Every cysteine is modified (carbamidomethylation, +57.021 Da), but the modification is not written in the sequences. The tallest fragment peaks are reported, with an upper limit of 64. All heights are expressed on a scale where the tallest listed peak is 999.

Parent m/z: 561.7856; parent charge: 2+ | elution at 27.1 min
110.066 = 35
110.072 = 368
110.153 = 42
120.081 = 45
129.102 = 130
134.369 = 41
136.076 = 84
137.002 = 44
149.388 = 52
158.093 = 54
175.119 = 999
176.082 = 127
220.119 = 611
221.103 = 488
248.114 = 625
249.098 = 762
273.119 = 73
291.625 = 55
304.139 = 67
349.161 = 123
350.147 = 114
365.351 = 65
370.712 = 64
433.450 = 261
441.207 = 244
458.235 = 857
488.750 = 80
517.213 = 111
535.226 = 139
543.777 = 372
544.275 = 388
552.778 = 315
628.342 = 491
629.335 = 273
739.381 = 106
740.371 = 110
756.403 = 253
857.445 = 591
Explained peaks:
  110.072 imm H
  158.093 y1-NH3
  175.119 y1
  248.114 b2-H2O
  249.098 b2-NH3
  273.119 y2-NH3
  349.161 b3-H2O
  350.147 b3-NH3
  441.207 y4-NH3
  458.235 y4
  488.750 y9-H2O(2+)
  535.226 b5-NH3
  552.778 parent-H2O(2+)
  628.342 y6
  739.381 y7-NH3
  756.403 y7
  857.445 y8
First choice: QHTQGLPADR (prob. 0.99)
Theoretical neutral mass: 1121.5578 Da
Intensity explained: 64%
Backbone bonds with an ion: 5 of 9
From protein: Thyroid receptor-interacting protein 6 (TRIP6, Q15654)
Precursor neutral mass: 1121.557 Da
Order not fixed by the main ion series: Q1-H2, G5-L6, P7-D9

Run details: The specimen is from Homo sapiens. The method of fragmentation was HCD.